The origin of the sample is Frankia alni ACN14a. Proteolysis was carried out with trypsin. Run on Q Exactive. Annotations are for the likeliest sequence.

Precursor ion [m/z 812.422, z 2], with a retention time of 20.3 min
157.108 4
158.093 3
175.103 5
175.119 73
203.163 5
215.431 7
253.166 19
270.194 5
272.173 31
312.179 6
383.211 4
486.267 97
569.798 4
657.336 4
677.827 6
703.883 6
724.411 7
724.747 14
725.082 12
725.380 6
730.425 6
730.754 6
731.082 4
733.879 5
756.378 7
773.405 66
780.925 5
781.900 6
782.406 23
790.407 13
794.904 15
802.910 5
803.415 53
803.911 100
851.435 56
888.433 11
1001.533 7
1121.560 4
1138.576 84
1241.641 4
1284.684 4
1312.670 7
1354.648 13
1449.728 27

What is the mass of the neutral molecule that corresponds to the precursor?
1622.829 Da. Working: subtract the proton mass 1.00728 from the m/z, then multiply by 2.

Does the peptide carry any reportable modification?
No, none to report.

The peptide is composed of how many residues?
A total of 13 residues.

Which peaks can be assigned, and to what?
175.119 = y1 +R; 312.179 = y2 +H; 383.211 = y3 +A; 773.405 = y6 +VYQ; 888.433 = y7 +D; 1001.533 = y8 +L; 1138.576 = y9 +H; 569.798 = y9(2+); 1354.648 = y11 +TD; 677.827 = y11(2+); 270.194 = b2 +LR; 486.267 = b4 +TD; 851.435 = b7 +HLD; 1241.641 = b10 +VYQ; 1312.670 = b11 +A; 1449.728 = b12 +H; 157.108 = y1-H2O; 158.093 = y1-NH3; 756.378 = y6-NH3; 1121.560 = y9-NH3; 253.166 = b2-NH3; 803.415 = parent-H2O(2+); 803.911 = parent-NH3(2+)

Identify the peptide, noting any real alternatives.
LRTDHLDVYQAHR (99%)

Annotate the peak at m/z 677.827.
m/z 677.827: y11(2+), the last 11 residues (TDHLDVYQAHR), charge 2+.

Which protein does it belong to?
Potassium channel beta chain (FRAAL5130, Q0RFH3), residues 110 to 122.